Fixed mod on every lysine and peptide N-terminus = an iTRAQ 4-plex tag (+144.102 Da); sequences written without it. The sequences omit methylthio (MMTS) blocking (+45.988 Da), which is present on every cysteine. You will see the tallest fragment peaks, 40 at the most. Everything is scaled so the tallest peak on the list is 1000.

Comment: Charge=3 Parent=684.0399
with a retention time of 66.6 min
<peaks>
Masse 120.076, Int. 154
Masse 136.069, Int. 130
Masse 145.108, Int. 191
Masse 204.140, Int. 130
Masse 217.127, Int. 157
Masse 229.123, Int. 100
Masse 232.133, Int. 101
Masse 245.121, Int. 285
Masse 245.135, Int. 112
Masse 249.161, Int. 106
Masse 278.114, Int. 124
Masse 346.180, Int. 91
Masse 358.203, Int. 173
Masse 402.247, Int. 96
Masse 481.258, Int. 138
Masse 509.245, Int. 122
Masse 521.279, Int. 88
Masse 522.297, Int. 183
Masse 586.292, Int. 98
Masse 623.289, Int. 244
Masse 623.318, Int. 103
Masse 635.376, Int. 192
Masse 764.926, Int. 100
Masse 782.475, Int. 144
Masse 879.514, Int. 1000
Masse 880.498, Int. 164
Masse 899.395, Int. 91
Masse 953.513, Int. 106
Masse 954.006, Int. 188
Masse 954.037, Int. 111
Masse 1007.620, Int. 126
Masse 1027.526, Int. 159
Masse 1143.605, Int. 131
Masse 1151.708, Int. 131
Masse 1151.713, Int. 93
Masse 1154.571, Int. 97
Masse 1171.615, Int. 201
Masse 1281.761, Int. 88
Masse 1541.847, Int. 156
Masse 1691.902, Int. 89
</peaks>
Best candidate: SNYNFEKPFLYLAR (confident)
Calculated monoisotopic mass: 2049.0927 Da
Error: +2.5 ppm
Explained intensity: 48%
Bond coverage: 7 of 13
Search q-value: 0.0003
Residues whose order the peaks leave open: S1-N2, F5-E6, P8-F9, Y11-R14
Matched peaks: {"145.108": "intact tag", "346.180": "b2", "402.247": "internal EK", "481.258": "a3", "509.245": "b3", "522.297": "y4", "586.292": "b7++", "623.289": "b4", "635.376": "y5", "879.514": "y7", "899.395": "b6", "1151.708": "y8", "1154.571": "b7-NH3", "1171.615": "b7", "1541.847": "y11"}

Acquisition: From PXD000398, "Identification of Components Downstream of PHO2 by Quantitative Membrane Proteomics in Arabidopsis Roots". Sample species: Arabidopsis thaliana. The study searched for proteins downstream of the ubiquitin-conjugating enzyme PHO2 in Arabidopsis roots. It used iTRAQ-labelled quantitative membrane proteomics, comparing wild type and the pho2 mutant under two phosphate growth conditions, with SCX-fractionated replicate sets. Sample details: material: root; fraction: SCX fraction 48. Digestion protease: trypsin. Measured on TripleTOF 5600.